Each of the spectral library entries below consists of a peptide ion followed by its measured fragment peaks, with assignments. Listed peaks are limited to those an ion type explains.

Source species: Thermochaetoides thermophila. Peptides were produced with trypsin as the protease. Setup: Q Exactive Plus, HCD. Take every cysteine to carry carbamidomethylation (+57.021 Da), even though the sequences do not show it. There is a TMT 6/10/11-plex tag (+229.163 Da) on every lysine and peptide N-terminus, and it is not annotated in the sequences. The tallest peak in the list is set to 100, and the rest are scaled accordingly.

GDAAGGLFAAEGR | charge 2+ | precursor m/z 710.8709
112.087/8 [immonium R-NH3]
120.080/33 [immonium F]
158.092/14 [y1-NH3]
175.118/35 [y1]
215.113/17 [y2-NH3]
230.170/59 [whole tag]
232.140/74 [y2]
287.191/14 [b1]
344.155/6 [y3-NH3]
402.217/71 [b2]
415.193/7 [y4-NH3]
432.219/6 [y4]
445.259/9 [a3]
473.255/20 [b3]
503.256/9 [y5]
516.298/9 [a4]
544.292/25 [b4]
601.315/13 [b5]
650.323/9 [y6]
658.335/53 [b6]
701.865/25 [p-H2O(2+)]
743.422/17 [a7]
763.407/7 [y7]
771.419/94 [b7]
820.431/13 [y8]
877.452/34 [y9]
890.491/10 [a8]
918.487/48 [b8]
948.487/30 [y10]
989.524/51 [b9]
1019.525/100 [y11]
1060.560/30 [b10]
1134.550/18 [y12]
1189.603/40 [b11]
Probability: 0.99

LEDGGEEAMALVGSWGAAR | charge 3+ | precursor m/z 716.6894
102.055/7 [immonium E]
104.053/17 [immonium M]
159.091/26 [immonium W]
175.118/13 [y1]
203.084/5 [internal AM]
230.170/9 [whole tag]
246.155/4 [y2]
259.092/4 [internal EE]
317.191/4 [y3]
374.213/9 [y4]
560.293/11 [y5]
587.323/8 [b3]
644.344/7 [b4]
647.325/20 [y6]
683.356/5 [b5-H2O]
701.365/18 [b5]
704.346/100 [y7]
803.414/61 [y8]
830.407/37 [b6]
916.498/31 [y9]
959.450/44 [b7]
987.536/27 [y10]
1012.471/4 [b8-H2O]
1030.487/84 [b8]
1118.574/9 [y11]
1161.525/13 [b9]
1232.563/23 [b10]
1345.649/4 [b11]
Probability: 0.99

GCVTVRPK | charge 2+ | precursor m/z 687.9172
230.170/32 [whole tag]
287.191/6 [b1]
376.275/11 [y1]
443.244/26 [b6-NH3(2+)]
447.221/5 [b2]
451.756/7 [b6(2+)]
473.327/16 [y2]
546.289/4 [b3]
647.339/7 [b4]
678.906/11 [p-H2O(2+)]
679.405/100 [p-NH3(2+)]
829.545/6 [y5]
885.486/9 [b6-NH3]
902.510/8 [b6]
928.615/5 [y6]
1088.641/4 [y7]
Probability: 0.99

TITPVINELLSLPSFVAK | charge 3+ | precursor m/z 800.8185
102.055/1 [immonium E]
120.080/1 [immonium F]
167.081/1 [internal PS-H2O]
185.091/3 [internal PS]
216.097/2 [internal NE-CO]
226.082/3 [internal NE-H2O]
228.133/8 [internal IN]
230.169/4 [whole tag]
244.092/15 [internal NE]
314.148/2 [internal PSF-H2O]
332.159/3 [internal PSF]
357.176/10 [internal INE]
376.274/10 [y1]
424.254/2 [internal PVIN]
431.228/2 [internal PSFV]
439.270/4 [y6(2+)]
444.301/3 [b2]
447.311/19 [y2]
527.341/1 [b3-H2O]
545.348/15 [b3]
546.385/9 [y3]
553.297/2 [internal PVINE]
693.448/7 [y4]
713.474/2 [a5]
741.469/49 [b5]
780.481/7 [y5]
826.560/1 [a6]
854.553/36 [b6]
859.521/3 [y6-H2O]
877.532/100 [y6]
968.596/8 [b7]
990.617/5 [y7]
1069.645/1 [a8]
1077.648/9 [y8]
1097.638/20 [b8]
1190.734/3 [y9]
1210.722/5 [b9]
1323.807/2 [b10]
1392.828/4 [b11-H2O]
1410.841/2 [b11]
1505.916/1 [b12-H2O]
1506.914/1 [b12-H2O isotope]
Probability: 0.99

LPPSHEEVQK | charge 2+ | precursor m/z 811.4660
110.071/2 [immonium H]
230.170/31 [whole tag]
315.258/16 [a1]
343.253/32 [b1]
376.274/5 [y1]
419.202/2 [internal PPSH]
440.306/2 [b2]
499.776/2 [y6(2+)]
504.331/5 [y2]
543.290/2 [y7(2+)]
548.242/2 [internal PPSHE]
591.819/6 [y8(2+)]
603.403/4 [y3]
631.341/3 [y9-H2O(2+)]
640.344/100 [y9(2+)]
677.285/3 [internal PPSHEE]
732.444/9 [y4]
761.450/2 [b5]
802.465/2 [p-H2O(2+)]
861.485/8 [y5]
998.548/4 [y6]
1019.535/3 [b7]
1085.575/7 [y7]
1118.608/2 [b8]
1182.630/12 [y8]
1261.664/3 [y9-H2O]
1279.681/56 [y9]
Probability: 0.99